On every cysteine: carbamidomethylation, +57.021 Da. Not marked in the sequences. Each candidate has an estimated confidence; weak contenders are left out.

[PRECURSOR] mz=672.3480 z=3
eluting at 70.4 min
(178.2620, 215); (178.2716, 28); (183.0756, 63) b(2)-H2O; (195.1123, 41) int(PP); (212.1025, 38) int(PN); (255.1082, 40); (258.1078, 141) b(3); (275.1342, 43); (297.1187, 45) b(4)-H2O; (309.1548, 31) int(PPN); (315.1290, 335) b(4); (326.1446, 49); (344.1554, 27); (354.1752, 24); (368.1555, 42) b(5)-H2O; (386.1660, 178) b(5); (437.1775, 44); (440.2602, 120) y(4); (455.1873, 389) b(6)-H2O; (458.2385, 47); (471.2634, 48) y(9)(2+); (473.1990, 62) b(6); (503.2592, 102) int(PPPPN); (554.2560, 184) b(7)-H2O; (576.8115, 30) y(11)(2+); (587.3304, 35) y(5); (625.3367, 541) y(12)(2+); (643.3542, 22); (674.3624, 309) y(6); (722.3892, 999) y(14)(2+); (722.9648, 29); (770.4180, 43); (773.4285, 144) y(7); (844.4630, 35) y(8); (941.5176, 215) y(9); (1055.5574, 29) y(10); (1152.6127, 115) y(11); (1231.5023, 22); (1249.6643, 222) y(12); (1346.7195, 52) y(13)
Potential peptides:
1) [+42.0106]-SAGGASVPPPPNPAVSFPAPR | confident, 99%
Elemental formula: C91H139N25O27
Error: -2.5 ppm
Explained intensity: 88%
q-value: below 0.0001
Measured neutral mass: 2014.022 Da
Residues the ladder does not order: S1-G3, P18-R21

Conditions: Recorded for this sample: organism: Papio (baboon). Proteins were digested with trypsin. How were the spectra acquired? On Orbitrap Fusion Lumos, using HCD.